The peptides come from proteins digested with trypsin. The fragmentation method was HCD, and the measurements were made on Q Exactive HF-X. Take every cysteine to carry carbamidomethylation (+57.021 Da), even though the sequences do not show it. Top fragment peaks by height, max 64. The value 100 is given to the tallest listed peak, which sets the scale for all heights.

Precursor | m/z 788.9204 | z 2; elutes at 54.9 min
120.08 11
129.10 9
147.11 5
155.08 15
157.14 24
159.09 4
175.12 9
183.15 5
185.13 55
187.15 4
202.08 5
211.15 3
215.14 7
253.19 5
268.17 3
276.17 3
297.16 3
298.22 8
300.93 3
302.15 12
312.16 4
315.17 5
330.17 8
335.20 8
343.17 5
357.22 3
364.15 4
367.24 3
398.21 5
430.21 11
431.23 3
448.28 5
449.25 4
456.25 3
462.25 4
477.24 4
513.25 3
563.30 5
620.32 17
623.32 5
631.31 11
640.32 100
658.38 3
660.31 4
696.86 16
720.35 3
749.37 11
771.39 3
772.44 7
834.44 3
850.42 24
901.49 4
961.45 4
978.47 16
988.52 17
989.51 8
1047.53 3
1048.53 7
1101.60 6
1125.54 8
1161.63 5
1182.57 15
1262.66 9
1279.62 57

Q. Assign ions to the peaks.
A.
| m/z | ion |
|---|---|
| 175.12 | y1 |
| 276.17 | y2 |
| 462.25 | y3 |
| 563.30 | y4 |
| 620.32 | y5 |
| 749.37 | y6 |
| 850.42 | y7 |
| 978.47 | y8 |
| 1125.54 | y9 |
| 1182.57 | y10 |
| 1279.62 | y11 |
| 640.32 | y11²⁺ |
| 696.86 | y12²⁺ |
| 185.13 | b2 |
| 298.22 | b3 |
| 961.45 | y8-NH3 |
| 631.31 | y11-H2O²⁺ |
| 157.14 | a2 |
| 155.08 | internal-PG |
| 183.15 | internal-LP-CO |
| 211.15 | internal-LP |
| 268.17 | internal-LPG |
| 302.15 | internal-PGF |
| 430.21 | internal-PGFQ |
| 660.31 | internal-PGFQTE |
| 120.08 | F immonium |
| 159.09 | W immonium |

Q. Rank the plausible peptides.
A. ALLPGFQTEGTWTR (confidence 99%)

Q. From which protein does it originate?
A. Phage major tail protein, TP901-1 family (MX635_10555, A0AAW8RF73, Carnobacterium divergens), residues 26 to 39 (not unique: other genes encoding it, 2).

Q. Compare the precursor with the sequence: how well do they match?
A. The error is +13.8 ppm relative to the theoretical m/z of 788.9095.